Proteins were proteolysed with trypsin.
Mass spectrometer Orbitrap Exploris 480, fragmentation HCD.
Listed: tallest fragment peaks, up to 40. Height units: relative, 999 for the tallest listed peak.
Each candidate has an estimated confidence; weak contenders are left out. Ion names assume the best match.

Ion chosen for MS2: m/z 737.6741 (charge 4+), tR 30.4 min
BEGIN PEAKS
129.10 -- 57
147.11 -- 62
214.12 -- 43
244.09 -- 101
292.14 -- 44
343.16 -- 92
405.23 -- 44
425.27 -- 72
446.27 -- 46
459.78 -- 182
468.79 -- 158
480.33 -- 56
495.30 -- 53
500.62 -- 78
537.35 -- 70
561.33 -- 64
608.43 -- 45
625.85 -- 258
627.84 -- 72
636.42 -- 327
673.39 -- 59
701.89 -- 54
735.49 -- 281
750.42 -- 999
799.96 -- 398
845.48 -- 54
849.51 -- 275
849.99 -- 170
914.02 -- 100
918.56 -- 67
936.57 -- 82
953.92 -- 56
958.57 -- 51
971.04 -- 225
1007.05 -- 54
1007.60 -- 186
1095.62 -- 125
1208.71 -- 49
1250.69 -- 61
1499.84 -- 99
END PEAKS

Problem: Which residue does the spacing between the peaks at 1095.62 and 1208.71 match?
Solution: They sit 113.09 apart, and that matches leucine or isoleucine (L/I) (residue mass 113.08).

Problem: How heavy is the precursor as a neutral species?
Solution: 2946.667 Da = 4 × (m/z − 1.00728).

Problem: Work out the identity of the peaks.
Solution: 750.42: y14++; 799.96: y15++; 636.42: b6; 735.49: b7; 625.85: b12++; 971.04: y18++; 1007.60: b10; 459.78: b9-H2O++; 468.79: b9++; 1095.62: y10; 244.09: internal NE; 914.02: y17++; 1499.84: y14; 343.16: internal NEV; 936.57: b9; 500.62: y14+++; 425.27: b8++; 537.35: b5; 918.56: b9-H2O; 561.33: b11++; 147.11: y1; 1250.69: b12; 673.39: y12++; 129.10: y1-H2O; 480.33: b4; 845.48: y8; 701.89: y13++; 495.30: b10-H2O++; 958.57: y9; 1208.71: y11; 608.43: a6; 292.14: internal PGH; 405.23: internal PGHI; 214.12: internal VN

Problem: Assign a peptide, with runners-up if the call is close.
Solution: RPLIGVVNSANEVVPGHIHLNTIAEAVK [secure]

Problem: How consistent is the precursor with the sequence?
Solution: The m/z calculates to 737.6674, so the error is +9.1 ppm.

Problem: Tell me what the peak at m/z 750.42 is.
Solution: The m/z 750.42 peak is y14++, meaning the last 14 residues (PGHIHLNTIAEAVK), charge 2+.